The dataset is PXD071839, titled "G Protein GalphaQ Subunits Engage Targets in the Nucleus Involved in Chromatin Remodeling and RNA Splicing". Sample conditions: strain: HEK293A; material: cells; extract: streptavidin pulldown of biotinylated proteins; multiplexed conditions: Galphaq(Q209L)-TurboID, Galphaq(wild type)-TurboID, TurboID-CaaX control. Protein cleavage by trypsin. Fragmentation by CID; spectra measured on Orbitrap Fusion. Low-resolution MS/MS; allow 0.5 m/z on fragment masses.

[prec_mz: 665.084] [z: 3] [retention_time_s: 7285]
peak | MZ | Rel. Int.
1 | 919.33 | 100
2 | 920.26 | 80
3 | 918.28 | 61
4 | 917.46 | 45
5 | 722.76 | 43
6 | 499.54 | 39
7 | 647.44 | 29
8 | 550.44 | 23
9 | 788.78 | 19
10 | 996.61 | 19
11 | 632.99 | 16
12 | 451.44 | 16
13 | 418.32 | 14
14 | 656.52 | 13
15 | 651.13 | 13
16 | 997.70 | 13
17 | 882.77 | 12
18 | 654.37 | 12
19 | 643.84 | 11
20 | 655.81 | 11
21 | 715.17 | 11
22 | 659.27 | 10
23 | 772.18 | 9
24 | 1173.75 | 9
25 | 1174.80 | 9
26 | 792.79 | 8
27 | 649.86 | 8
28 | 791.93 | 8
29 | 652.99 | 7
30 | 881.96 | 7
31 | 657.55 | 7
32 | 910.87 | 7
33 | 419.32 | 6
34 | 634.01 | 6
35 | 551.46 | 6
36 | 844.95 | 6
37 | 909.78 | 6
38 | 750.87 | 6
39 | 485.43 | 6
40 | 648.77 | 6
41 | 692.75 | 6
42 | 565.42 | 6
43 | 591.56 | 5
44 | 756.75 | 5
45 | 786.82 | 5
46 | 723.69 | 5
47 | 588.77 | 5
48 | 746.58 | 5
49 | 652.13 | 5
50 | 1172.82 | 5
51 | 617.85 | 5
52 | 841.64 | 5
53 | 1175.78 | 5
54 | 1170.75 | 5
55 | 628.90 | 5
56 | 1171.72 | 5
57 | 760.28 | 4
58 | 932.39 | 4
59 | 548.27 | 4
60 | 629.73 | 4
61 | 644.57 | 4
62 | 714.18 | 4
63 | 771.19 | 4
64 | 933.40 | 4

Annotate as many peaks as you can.
mz,ion
451.44,y1 +K[TMTpro]
550.44,y2 +V
996.61,y6
715.17,y7(2+) +K[TMTpro]
788.78,y8(2+) +F
418.32,b1 +[TMTpro]-L
565.42,b2 +F
499.54,b3(2+) +K[TMTpro]
591.56,b5(2+) +PS
722.76,b7(2+) +FD
772.18,b8(2+) +V
647.44,y3-18
659.27,p-18(3+)
551.46,y2 13C

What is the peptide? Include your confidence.
* [TMTpro]-LFK[TMTpro]PSFDVK[TMTpro] - 99%

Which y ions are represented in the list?
y1, y2, y6, y7 and y8.

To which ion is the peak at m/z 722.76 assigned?
The identity of the m/z 722.76 peak is b7(2+): the first 7 residues (LFKPSFD), charge 2+.

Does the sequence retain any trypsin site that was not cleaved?
None were missed.

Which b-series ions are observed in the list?
b1, b2, b3, b5, b7 and b8.